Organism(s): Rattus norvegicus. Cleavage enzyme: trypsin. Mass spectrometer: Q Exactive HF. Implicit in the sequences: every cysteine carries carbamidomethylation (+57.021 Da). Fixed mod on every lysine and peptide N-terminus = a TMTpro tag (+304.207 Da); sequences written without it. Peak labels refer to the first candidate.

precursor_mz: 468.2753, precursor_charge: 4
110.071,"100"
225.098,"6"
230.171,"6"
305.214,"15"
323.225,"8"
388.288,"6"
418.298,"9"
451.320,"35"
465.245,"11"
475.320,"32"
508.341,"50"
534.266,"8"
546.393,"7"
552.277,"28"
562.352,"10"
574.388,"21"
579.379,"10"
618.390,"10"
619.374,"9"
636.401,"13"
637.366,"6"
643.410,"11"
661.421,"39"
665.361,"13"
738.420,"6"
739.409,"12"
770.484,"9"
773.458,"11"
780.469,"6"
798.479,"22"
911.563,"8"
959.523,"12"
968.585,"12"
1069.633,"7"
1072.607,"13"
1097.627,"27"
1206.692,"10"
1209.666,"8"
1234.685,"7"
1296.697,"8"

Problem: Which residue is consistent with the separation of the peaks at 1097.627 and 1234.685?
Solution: The interval measures 137.058 and matches histidine (H), residue mass 137.059.

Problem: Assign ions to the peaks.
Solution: y1 +K 451.320; y2 +G 508.341; y3 +Q 636.401; y4 +H 773.458; y6 +GE 959.523; y7 +L 1072.607; y8 +H 1209.666; y9 +S 1296.697; b1 +L 418.298; b2 +G 475.320; b3 +V 574.388; b4 +S 661.421; b5 +H 798.479; b6 +L 911.563; b7 +G 968.585; b8 +E 1097.627; b9 +H 1234.685; y3-H2O 618.390; y3-NH3 619.374; b4-H2O 643.410; b5-H2O 780.469; a3 546.393; a5 770.484; a8 1069.633; a9 1206.692; int. SH 225.098; imm(H) 110.071; whole tag 305.214

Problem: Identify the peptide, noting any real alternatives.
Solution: {"LGVSHLGEHQGK": "firm"}

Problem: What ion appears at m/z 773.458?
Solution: It is y4 at m/z 773.458: the last 4 residues (HQGK), charge 1+.